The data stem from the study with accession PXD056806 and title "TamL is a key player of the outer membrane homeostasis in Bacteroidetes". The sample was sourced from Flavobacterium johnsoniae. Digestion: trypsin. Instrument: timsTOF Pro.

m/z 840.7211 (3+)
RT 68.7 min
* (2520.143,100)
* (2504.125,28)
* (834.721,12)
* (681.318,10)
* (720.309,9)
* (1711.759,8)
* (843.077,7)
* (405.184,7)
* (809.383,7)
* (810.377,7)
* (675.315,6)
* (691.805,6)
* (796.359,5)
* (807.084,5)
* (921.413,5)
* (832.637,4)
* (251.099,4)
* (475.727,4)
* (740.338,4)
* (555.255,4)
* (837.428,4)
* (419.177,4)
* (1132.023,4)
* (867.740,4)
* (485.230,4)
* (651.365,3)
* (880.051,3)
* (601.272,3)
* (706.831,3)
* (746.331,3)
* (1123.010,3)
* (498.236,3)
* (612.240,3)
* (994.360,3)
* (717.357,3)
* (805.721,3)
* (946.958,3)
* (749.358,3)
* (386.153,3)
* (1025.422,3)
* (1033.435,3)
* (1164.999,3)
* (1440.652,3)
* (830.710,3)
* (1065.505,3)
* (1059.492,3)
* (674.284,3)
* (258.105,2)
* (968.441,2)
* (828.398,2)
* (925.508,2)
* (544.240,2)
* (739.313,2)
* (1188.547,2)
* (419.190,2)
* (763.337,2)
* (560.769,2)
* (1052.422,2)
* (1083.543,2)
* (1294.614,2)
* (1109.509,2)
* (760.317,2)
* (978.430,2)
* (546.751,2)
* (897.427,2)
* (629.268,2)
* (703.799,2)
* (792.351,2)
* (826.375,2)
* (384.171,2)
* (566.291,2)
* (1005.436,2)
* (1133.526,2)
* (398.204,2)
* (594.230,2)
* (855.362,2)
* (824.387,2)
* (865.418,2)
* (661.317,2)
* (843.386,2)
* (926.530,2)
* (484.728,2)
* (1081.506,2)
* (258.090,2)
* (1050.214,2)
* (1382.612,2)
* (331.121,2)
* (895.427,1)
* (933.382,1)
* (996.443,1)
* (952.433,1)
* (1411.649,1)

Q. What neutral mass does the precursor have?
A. Using (m/z − 1.00728) × 3, the mass is 2519.141 Da.

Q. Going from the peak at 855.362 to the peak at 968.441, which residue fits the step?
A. The difference is 113.079, which corresponds to leucine or isoleucine (L/I), residue mass 113.084.

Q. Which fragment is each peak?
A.
y4	566.29
y5 +D	681.32
y6 +Q	809.38
y7^2 +W	498.24
y8 +N	1109.51
y8^2	555.26
y11 +N(+0.98)GT	1382.61
y11^2	691.81
y12^2 +G	720.31
y19^2	1132.02
b2 +QE	258.11
b3 +F	405.18
b5 +SH	629.27
b7 +PE	855.36
b8 +L	968.44
b8^2	484.73
b13	1411.65
b14^2 +N	763.34
b15 +W	1711.76
y6-NH3	792.35
y7-NH3	978.43
y8-NH3^2	546.75
y14-H2O^2	824.39
y19-H2O^2	1123.01
b5-NH3	612.24
b7-H2O^2	419.18
b8-H2O^2	475.73
b10-H2O^2	560.77
b18-H2O^2	1033.44
b20-NH3^2	1165.00
a5	601.27
prec-H2O^3	834.72
prec	2520.14

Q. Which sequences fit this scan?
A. QEFSHPELLGN(+0.98)GTNWQDEVYR - good, 95%

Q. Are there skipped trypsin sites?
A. Missed cleavages: none.

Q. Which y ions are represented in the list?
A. y4, y5, y6, y7, y8, y11, y12 and y19.

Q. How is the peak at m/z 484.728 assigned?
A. The annotation at m/z 484.728 is b8^2, which stands for the first 8 residues (QEFSHPEL), charge 2+.